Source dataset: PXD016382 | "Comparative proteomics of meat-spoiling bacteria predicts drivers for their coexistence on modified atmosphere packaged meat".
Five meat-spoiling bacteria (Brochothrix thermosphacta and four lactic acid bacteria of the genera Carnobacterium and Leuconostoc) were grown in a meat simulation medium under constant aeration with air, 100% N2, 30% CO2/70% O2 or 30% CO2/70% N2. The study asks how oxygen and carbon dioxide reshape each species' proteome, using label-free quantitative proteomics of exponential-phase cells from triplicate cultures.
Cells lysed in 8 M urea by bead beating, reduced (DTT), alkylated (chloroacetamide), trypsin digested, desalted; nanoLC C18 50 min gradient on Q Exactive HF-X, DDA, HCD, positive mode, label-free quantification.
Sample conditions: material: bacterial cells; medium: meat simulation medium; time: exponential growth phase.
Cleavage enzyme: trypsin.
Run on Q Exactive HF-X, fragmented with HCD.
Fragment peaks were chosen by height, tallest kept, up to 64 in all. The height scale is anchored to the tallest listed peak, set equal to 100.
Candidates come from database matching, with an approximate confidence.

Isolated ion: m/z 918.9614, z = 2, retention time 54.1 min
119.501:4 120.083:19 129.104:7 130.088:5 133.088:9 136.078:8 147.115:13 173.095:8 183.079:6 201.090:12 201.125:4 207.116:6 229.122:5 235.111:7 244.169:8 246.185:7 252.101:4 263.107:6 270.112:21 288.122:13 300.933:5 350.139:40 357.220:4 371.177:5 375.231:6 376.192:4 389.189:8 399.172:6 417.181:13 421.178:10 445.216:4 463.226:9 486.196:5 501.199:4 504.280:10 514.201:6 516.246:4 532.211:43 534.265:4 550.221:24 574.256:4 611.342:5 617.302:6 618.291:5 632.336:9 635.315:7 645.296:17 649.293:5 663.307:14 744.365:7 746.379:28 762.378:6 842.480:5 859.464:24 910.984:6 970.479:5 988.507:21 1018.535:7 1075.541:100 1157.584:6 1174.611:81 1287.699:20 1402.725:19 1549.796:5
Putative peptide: EASFDIVSEINQEEVK (confidence 0.99)
PTMs: none
Calculated monoisotopic mass: 1835.8789 Da
Mass error: +16.0 ppm
Intensity explained: 82%
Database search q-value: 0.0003
Order taken from the database: E1-A2, Q12-E13
Fragment assignments:
119.501 4 ?
120.083 19 Imm-F
129.104 7 y1-H2O
130.088 5 y1-NH3
133.088 9 ?
136.078 8 ?
147.115 13 y1
173.095 8 a2
183.079 6 b2-H2O
201.090 12 b2
201.125 4 internal DI-CO
207.116 6 internal SF-CO
229.122 5 internal DI
235.111 7 internal SF
244.169 8 ?
246.185 7 y2
252.101 4 ?
263.107 6 internal FD
270.112 21 b3-H2O
288.122 13 b3
300.933 5 ?
350.139 40 internal SFD
357.220 4 y3-H2O
371.177 5 ?
375.231 6 y3
376.192 4 internal FDI
389.189 8 ?
399.172 6 ?
417.181 13 b4-H2O
421.178 10 internal ASFD
445.216 4 ?
463.226 9 internal SFDI
486.196 5 ?
501.199 4 internal NQEE
504.280 10 ?
514.201 6 ?
516.246 4 ?
532.211 43 b5-H2O
534.265 4 ?
550.221 24 b5
574.256 4 ?
611.342 5 ?
617.302 6 ?
618.291 5 ?
632.336 9 y5
635.315 7 a6
645.296 17 b6-H2O
649.293 5 ?
663.307 14 b6
744.365 7 b7-H2O
746.379 28 y6
762.378 6 b7
842.480 5 ?
859.464 24 y7
910.984 6 ?
970.479 5 ?
988.507 21 y8
1018.535 7 ?
1075.541 100 y9
1157.584 6 y10-NH3
1174.611 81 y10
1287.699 20 y11
1402.725 19 y12
1549.796 5 y13